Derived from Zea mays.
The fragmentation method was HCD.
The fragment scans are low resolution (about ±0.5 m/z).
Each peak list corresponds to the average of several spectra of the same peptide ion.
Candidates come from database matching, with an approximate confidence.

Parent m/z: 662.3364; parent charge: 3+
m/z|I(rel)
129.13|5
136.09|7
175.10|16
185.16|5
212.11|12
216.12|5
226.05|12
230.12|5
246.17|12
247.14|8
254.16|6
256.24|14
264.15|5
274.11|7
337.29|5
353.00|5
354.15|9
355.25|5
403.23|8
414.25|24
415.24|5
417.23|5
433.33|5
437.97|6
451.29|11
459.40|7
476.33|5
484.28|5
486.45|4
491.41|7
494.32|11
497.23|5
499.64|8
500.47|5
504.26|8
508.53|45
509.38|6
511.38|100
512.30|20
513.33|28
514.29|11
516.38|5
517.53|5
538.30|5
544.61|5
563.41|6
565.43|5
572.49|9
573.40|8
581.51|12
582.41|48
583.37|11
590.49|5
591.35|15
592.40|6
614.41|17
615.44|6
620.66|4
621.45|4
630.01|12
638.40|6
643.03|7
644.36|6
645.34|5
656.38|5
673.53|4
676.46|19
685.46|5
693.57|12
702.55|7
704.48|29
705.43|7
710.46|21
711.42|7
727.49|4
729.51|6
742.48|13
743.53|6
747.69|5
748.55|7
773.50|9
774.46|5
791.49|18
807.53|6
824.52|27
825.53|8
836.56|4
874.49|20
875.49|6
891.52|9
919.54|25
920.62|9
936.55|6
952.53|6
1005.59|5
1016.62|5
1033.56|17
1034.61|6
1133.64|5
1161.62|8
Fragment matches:
m/z 175.10: y(1)
m/z 246.17: y(2)
m/z 414.25: y(4)
m/z 511.38: y(5)
m/z 256.24: y(5)++
m/z 582.41: y(6)
m/z 710.46: y(7)
m/z 824.52: y(8)
m/z 952.53: y(9)
m/z 254.16: b(2)
m/z 504.26: b(4)
m/z 591.35: b(5)
m/z 704.48: b(6)
m/z 791.49: b(7)
m/z 919.54: b(8)
m/z 1033.56: b(9)
m/z 1161.62: b(10)
m/z 581.51: b(10)++
m/z 638.40: b(11)++
m/z 702.55: b(12)++
m/z 494.32: y(5)-NH3
m/z 773.50: b(7)-H2O
m/z 508.53: b(9)-H2O++
m/z 572.49: b(10)-H2O++
m/z 129.13: a(1)
m/z 676.46: a(6)
m/z 891.52: a(8)
m/z 136.09: Imm-Y
m/z 415.24: y(4) 13C
m/z 512.30: y(5) 13C
m/z 583.37: y(6) 13C
m/z 592.40: b(5) 13C
m/z 705.43: b(6) 13C
m/z 711.42: y(7) 13C
m/z 825.53: y(8) 13C
m/z 920.62: b(8) 13C
m/z 1034.61: b(9) 13C
What it could be:
1. RPSYSLSQNQNQAPPAAR [99%]
Mods: none
Elemental formula: C83H133N29O28
Monoisotopic mass: 1983.9875 Da
Explained intensity: 58%
Cleavages seen: 14 of 17
Stretches of unproven order: R1-P2, S3-Y4, P15-A16